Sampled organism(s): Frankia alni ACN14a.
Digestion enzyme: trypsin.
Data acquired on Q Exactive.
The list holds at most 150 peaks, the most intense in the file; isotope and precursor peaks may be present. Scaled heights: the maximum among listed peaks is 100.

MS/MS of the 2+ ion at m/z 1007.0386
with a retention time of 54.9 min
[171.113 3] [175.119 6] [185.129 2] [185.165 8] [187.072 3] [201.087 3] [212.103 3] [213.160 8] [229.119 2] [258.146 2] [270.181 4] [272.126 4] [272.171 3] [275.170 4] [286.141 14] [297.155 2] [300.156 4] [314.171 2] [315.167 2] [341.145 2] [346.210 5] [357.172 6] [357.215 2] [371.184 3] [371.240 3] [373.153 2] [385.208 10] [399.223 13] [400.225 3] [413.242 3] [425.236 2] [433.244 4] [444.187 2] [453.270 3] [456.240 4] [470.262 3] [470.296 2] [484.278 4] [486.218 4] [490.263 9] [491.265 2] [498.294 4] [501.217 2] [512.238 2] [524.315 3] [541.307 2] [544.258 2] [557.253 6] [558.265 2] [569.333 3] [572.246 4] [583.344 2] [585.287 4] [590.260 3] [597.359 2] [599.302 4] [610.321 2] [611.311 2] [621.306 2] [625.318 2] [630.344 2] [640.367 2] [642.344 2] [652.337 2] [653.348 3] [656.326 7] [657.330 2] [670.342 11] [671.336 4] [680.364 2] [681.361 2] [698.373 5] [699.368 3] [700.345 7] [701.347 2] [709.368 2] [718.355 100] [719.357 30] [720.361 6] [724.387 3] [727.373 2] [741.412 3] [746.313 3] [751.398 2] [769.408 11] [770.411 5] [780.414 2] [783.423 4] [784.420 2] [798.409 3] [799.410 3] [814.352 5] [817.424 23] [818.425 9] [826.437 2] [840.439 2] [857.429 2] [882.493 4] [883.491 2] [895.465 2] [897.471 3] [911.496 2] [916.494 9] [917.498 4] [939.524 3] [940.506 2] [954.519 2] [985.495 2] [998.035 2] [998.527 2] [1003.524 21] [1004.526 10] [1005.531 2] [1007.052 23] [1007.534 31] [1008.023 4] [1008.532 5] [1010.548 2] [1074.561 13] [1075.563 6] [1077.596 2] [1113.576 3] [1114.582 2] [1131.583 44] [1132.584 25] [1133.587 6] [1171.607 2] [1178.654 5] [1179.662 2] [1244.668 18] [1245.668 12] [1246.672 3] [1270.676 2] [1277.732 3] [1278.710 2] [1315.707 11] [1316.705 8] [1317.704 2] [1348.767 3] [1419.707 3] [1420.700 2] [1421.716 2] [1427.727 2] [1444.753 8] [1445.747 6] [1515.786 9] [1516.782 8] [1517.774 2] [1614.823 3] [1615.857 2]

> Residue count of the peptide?
Length: 22 residues.

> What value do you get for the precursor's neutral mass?
2012.063 Da. Working: subtract the proton mass 1.00728 from the m/z, then multiply by 2.

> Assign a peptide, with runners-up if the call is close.
IVGEVAEALGASVVPMGSAGAK
Estimated confidence: near certain, 99%

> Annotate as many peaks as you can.
mz,ion
171.11,int VA
185.13,int AL
185.17,a2+
187.07,int GE
201.09,int AE
213.16,b2+
229.12,int EV
258.15,y3-NH3+
270.18,b3+
272.13,int AEA
275.17,y3+
286.14,int VGE
300.16,int EVA
314.17,int EAL
315.17,int GASV
346.21,y4+
357.22,int ASVV
373.15,int PMGS
385.21,int VGEV
399.22,b4+
400.23,b4+ M+1
433.24,y5+
470.30,a5+
490.26,y6+
491.27,y6+ M+1
498.29,b5+
569.33,b6+
621.31,y7+
680.36,b7-H2O+
698.37,b7+
700.35,y8-H2O+
701.35,y8-H2O+ M+1
718.36,y8+
719.36,y8+ M+1
720.36,y8+ M+2
741.41,a8+
751.40,b8-H2O+
769.41,b8+
770.41,b8+ M+1
817.42,y9+
818.43,y9+ M+1
882.49,b9+
883.49,b9+ M+1
916.49,y10+
917.50,y10+ M+1
939.52,b10+
998.04,precursor-H2O++
1003.52,y11+
1004.53,y11+ M+1
1005.53,y11+ M+2
1010.55,b11+
1074.56,y12+
1075.56,y12+ M+1
1113.58,y13-H2O+
1114.58,y13-H2O+ M+1
1131.58,y13+
1132.58,y13+ M+1
1133.59,y13+ M+2
1178.65,b13-H2O+
1179.66,b13-H2O+ M+1
1244.67,y14+
1245.67,y14+ M+1
1246.67,y14+ M+2
1315.71,y15+
1316.71,y15+ M+1
1317.70,y15+ M+2
1427.73,y16-NH3+
1444.75,y16+
1445.75,y16+ M+1
1515.79,y17+
1516.78,y17+ M+1
1517.77,y17+ M+2

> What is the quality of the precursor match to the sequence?
+0.7 ppm, based on a calculated m/z of 1007.0379.

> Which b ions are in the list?
b2, b3, b4, b5, b6, b7, b8, b9, b10 and b11.

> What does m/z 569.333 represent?
The peak at m/z 569.333 is b6+: the first 6 residues (IVGEVA), charge 1+.

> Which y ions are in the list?
y3, y4, y5, y6, y7, y8, y9, y10, y11, y12, y13, y14, y15, y16 and y17.